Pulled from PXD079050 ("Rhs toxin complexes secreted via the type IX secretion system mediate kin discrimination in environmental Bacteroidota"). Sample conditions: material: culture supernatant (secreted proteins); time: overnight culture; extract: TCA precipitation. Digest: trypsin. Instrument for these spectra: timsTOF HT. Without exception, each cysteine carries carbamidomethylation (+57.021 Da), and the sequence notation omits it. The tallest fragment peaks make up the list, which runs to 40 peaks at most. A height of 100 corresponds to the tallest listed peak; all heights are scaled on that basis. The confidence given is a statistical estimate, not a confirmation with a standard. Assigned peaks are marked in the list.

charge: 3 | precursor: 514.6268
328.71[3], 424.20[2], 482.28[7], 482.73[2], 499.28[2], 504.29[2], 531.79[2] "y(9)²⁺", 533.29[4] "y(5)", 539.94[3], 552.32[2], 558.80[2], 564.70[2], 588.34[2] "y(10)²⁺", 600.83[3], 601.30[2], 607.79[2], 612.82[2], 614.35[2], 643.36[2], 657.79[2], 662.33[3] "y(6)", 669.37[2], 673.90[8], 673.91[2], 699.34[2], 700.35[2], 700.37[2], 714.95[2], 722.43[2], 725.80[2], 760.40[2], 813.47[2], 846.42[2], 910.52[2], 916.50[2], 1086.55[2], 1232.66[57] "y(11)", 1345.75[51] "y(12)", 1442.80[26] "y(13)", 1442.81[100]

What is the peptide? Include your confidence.
VPIGIRFPELASDK, 0.99